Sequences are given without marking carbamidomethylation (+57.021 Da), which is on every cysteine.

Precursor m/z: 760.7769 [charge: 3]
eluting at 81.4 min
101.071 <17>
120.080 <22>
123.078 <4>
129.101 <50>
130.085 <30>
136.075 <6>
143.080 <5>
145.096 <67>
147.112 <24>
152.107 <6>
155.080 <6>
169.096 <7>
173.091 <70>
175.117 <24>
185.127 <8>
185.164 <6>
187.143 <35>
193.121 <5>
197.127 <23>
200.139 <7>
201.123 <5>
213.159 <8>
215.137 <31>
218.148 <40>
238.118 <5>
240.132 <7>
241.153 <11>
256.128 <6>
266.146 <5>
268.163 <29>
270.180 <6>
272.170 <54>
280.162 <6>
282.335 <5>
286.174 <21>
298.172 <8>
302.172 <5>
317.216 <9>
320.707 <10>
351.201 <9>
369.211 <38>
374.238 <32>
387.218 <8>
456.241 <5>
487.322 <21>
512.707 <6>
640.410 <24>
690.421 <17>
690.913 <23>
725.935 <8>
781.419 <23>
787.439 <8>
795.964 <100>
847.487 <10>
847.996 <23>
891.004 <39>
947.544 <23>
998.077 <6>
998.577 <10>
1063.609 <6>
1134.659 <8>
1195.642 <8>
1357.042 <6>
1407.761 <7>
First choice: TALTLSTAAAPGLRADAIVIGVAK (confidence 0.99)
Modifications: none
Precursor error: -5.4 ppm
Protein match: Probable cytosol aminopeptidase (pepA, Q9S2Q7)
Observed mass: 2279.309 Da
Stretches of unproven order: T1-A2, T7-A9, P11-V19
Peak annotations: {"147.112": "y1", "218.148": "y2", "317.216": "y3", "374.238": "y4", "487.322": "y5", "690.421": "y14²⁺", "725.935": "y15²⁺", "847.487": "y18²⁺", "891.004": "y19²⁺", "947.544": "y20²⁺", "998.077": "y21²⁺", "173.091": "b2", "286.174": "b3", "387.218": "b4", "129.101": "y1-H2O", "130.085": "y1-NH3", "200.139": "y2-H2O", "201.123": "y2-NH3", "155.080": "b2-H2O", "268.163": "b3-H2O", "369.211": "b4-H2O", "145.096": "a2", "143.080": "internal-AA", "169.096": "internal-AP", "185.127": "internal-AL", "185.164": "internal-IV-CO", "187.143": "internal-LT-CO", "197.127": "internal-LT-H2O", "213.159": "internal-IV", "215.137": "internal-LT", "240.132": "internal-AAP", "270.180": "internal-VIG", "998.577": "y21²⁺ M+1"}

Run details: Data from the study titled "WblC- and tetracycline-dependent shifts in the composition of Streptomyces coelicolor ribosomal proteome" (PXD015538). The sample comes from Streptomyces coelicolor A3(2). Sample details: strain: A3(2); material: 70S ribosome fraction; genotype: wblC deletion mutant; treatment: tetracycline; dose: 0.25 µg/ml; time: 2 h. Digestion was done with trypsin. The instrument in this experiment was Q Exactive; ions were fragmented by HCD.